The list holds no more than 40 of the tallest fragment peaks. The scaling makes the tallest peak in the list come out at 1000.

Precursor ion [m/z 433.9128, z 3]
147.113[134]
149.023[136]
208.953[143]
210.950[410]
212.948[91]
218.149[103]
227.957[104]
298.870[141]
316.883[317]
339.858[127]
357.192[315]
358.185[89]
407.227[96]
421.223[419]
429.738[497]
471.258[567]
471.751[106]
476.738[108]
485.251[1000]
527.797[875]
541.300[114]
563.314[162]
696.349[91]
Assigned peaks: {"y1 +K": 147.113, "y2 +A": 218.149, "b3 +RSN": 358.185, "b6++ +AQR": 357.192, "b7++ +Q": 421.223, "b8++ +Q": 485.251, "y10-H2O++": 563.314, "b6-NH3": 696.349, "b8-NH3++": 476.738}
Top candidate: RSNAQRQQIAK (prob. 99%)
Modified residues: none; Theoretical neutral mass: 1298.7167 Da; Precursor mass error: -0.1 ppm; Share of listed intensity explained: 39%; From protein: Annexin (LOC100052045, A0A5F5Q0A5); Residues: 51-61; Precursor neutral mass: 1298.717 Da

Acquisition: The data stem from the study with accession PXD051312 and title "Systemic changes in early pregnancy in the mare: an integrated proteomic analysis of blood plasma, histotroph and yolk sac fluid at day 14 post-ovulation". Material from Equus caballus was analysed. The enzyme used for digestion was trypsin. Ions fragmented via HCD.